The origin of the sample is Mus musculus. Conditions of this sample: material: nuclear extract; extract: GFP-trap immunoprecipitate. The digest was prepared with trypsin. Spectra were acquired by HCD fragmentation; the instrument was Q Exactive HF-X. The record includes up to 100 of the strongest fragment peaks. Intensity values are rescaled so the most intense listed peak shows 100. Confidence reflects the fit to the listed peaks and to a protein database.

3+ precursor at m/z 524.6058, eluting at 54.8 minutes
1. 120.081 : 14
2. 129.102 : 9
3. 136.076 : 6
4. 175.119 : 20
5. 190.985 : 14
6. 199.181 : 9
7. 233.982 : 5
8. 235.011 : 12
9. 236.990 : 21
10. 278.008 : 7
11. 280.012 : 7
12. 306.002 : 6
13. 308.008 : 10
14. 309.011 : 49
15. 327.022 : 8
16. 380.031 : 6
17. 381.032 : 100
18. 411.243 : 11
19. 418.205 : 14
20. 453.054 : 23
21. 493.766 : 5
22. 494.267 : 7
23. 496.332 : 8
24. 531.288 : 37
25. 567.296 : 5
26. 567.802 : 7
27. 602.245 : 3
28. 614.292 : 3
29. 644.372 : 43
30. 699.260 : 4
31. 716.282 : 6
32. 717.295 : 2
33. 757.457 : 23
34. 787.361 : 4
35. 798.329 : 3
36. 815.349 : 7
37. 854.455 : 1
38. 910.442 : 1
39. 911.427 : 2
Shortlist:
1. ASQEADNVLILQDR 99%
Monoisotopic mass: 1570.7951 Da
Share of listed intensity explained: 31%
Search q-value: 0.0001
Annotation:
* 175.119 = y1
* 418.205 = y3
* 531.288 = y4
* 644.372 = y5
* 757.457 = y6
* 602.245 = b6
* 716.282 = b7
* 815.349 = b8
* 699.260 = b7-NH3
* 798.329 = b8-NH3
* 787.361 = a8